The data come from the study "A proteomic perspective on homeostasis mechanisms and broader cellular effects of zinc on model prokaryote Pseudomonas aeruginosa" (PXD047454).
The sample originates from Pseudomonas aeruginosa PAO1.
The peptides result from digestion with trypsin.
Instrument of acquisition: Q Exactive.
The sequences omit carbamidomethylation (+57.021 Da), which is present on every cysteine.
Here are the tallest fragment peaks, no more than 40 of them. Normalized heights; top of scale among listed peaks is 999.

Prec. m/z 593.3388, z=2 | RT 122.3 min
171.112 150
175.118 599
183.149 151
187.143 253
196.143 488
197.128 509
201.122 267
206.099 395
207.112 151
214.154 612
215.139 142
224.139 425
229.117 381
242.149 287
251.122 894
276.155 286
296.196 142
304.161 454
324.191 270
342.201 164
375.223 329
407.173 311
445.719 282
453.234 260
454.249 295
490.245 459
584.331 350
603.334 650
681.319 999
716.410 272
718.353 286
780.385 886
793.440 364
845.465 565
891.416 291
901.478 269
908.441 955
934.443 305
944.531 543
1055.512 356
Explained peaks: 276.155 y2 +EK; 375.223 y3 +V; 490.245 y4 +D; 603.334 y5 +I; 716.410 y6 +I; 845.465 y7 +E; 944.531 y8 +V; 242.149 b2 +QL; 224.139 b2-18; 324.191 b3-17; 453.234 b4-17; 793.440 b7-18; 214.154 a2; 584.331 prec-18^2+; 342.201 int LVE
Peptide: QLVEIIDVEK (99%)
Chemical formula: C53H92N12O18 | Precursor mass error: -1.9 ppm | Explained intensity: 36% | Cleavages seen: 7 of 9 | Source protein: Probable chemotaxis protein (PA3349, Q9HYP7) | Position in protein: 142-151 | Neutral mass: 1184.663 Da | Order taken from the database: Q1-L2, E9-K10
Another precursor seems to contribute: MFQVTFEER, 2+, precursor 593.78. Ions: 175.118 y1; 304.161 y2; 407.173 b3; 681.319 y5; 780.385 y6; 908.441 y7; 1055.512 y8